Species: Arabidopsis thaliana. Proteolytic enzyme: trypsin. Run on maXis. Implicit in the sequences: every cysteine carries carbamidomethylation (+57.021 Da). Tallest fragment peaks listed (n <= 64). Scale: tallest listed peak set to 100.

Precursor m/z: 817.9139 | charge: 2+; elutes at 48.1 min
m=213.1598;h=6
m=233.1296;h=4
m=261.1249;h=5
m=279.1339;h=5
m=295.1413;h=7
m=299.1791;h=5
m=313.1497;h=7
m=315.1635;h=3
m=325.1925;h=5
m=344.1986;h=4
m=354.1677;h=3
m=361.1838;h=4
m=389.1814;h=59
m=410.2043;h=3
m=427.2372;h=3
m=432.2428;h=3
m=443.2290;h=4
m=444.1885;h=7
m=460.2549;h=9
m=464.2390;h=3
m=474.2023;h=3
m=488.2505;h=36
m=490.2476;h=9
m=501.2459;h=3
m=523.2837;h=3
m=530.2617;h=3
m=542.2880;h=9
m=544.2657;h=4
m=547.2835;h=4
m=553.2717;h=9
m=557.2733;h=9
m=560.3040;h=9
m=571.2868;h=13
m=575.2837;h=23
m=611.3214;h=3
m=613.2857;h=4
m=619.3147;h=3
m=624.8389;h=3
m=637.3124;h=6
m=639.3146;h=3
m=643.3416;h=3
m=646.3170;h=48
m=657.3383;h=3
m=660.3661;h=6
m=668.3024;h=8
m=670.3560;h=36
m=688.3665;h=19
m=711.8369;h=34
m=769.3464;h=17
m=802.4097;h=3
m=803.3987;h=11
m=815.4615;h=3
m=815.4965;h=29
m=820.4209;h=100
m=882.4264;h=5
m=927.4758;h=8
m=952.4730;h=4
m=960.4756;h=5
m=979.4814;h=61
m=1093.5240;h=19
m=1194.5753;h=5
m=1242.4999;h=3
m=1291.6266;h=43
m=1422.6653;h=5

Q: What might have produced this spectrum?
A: LVMPTNPITDYNTR [secure]

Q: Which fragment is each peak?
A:
  213.16 b2
  295.14 internal PTN-H2O
  313.15 internal PTN
  344.20 b3
  410.20 internal PTNP
  444.19 internal MPTN
  490.25 y8 2+
  523.28 internal PTNPI
  553.27 y4
  637.31 y11-H2O 2+
  639.31 b6-NH3
  646.32 y11 2+
  668.30 y5
  711.84 y12 2+
  769.35 y6
  882.43 y7
  979.48 y8
  1093.52 y9
  1194.58 y10
  1291.63 y11
  1422.67 y12

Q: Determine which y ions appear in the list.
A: y4, y5, y6, y7, y8, y9, y10, y11 and y12.

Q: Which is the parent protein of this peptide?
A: Small RNA degrading nuclease 5 (SDN5, Q8L7M4), residues 248 to 261; the same sequence is also encoded elsewhere (other genes: 2).

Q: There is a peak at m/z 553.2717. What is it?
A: At m/z 553.2717 the ion is y4, which denotes the last 4 residues (YNTR), charge 1+.

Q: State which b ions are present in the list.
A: b2 and b3.